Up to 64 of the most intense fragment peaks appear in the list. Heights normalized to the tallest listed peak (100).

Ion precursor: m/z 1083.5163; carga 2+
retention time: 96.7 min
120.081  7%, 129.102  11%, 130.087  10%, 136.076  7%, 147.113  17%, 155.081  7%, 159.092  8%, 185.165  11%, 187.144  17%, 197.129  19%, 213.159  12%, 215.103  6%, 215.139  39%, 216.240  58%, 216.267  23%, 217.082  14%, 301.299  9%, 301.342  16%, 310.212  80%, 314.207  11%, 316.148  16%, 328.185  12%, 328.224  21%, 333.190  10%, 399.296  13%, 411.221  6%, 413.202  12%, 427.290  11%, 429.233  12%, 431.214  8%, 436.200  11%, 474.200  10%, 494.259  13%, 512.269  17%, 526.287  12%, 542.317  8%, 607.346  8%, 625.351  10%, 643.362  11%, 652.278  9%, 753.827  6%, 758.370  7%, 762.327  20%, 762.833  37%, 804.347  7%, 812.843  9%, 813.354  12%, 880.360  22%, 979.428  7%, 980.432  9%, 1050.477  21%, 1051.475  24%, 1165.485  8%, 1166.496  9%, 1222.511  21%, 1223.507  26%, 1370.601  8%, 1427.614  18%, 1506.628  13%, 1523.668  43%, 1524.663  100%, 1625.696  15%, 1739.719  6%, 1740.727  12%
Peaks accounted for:
- 120.081: imm. F
- 129.102: y(1)-H2O
- 130.087: y(1)-NH3
- 147.113: y(1)
- 155.081: int PG
- 159.092: imm. W
- 185.165: int IV-CO
- 187.144: a(2)
- 197.129: b(2)-H2O
- 213.159: int IV
- 215.103: int VD
- 215.139: b(2)
- 217.082: int DT
- 310.212: b(3)-H2O
- 314.207: int TIV
- 316.148: int VDT
- 328.185: int IVD
- 328.224: b(3)
- 333.190: y(2)
- 399.296: a(4)
- 413.202: int VDTP
- 427.290: b(4)
- 429.233: int TIVD
- 436.200: y(3)
- 474.200: int PGFGD
- 542.317: b(5)
- 625.351: b(6)-H2O
- 643.362: b(6)
- 652.278: y(5)
- 753.827: y(14)-NH3^2
- 762.327: y(14)^2
- 804.347: y(15)-NH3^2
- 812.843: y(15)^2
- 880.360: y(7)
- 979.428: y(8)
- 1050.477: y(9)
- 1051.475: y(9) M+1
- 1165.485: y(10)
- 1166.496: y(10) M+1
- 1222.511: y(11)
- 1223.507: y(11) M+1
- 1506.628: y(14)-NH3
- 1523.668: y(14)
- 1739.719: y(16)
- 1740.727: y(16) M+1
Suggested sequence: LTIVDTPGFGDAVNNSECWK
Reliability: 99%
Modifications: none; Mass error: +3.8 ppm; Intensity explained: 64%; Cleavages seen: 14 of 19; Order not fixed by the main ion series: L1-T2, P7-F9, S16-E17

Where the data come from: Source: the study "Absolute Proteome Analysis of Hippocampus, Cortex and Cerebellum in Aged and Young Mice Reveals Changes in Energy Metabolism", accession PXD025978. The sample is from Mus musculus. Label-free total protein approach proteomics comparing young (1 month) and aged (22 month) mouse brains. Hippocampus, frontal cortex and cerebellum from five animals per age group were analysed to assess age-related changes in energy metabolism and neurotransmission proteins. Sample conditions: strain: C57BL/10J; extract: SDS lysate, MED FASP LysC and trypsin digest. Digestion was done with trypsin. Instrument = Q Exactive HF; fragmentation = HCD.